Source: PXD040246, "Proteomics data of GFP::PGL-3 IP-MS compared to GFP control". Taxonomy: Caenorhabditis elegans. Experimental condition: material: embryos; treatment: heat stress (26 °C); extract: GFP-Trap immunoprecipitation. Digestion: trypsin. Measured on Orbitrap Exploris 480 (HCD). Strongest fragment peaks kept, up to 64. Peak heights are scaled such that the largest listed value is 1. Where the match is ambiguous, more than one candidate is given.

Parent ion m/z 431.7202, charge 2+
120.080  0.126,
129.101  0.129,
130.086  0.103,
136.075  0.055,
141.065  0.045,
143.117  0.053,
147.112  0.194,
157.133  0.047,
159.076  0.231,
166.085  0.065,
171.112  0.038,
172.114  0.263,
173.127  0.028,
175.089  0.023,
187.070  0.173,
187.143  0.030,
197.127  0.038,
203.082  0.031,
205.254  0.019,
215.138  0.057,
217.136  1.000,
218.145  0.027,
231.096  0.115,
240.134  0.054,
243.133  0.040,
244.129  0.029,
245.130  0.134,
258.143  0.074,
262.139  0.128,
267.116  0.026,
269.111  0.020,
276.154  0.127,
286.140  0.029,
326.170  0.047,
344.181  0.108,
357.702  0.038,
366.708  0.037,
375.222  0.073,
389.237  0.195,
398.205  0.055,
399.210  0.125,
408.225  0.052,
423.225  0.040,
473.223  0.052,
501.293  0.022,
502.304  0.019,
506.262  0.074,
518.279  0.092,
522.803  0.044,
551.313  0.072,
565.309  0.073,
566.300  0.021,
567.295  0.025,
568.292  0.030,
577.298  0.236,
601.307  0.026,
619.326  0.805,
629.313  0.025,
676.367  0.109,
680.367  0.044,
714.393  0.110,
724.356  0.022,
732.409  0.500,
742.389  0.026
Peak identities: y5 577.30, a2 159.08, y1 147.11, b2 187.07, y1-H2O 129.10, y2 262.14, y6 676.37, y1-NH3 130.09, y4 506.26, a3 258.14, y3 375.22, y2-H2O 244.13, b3 286.14
Best match: DAVAMIDK
Match confidence: 99%
Mods: none
Molecular formula: C36H63N9O13S
Cleavages seen: 6 of 7
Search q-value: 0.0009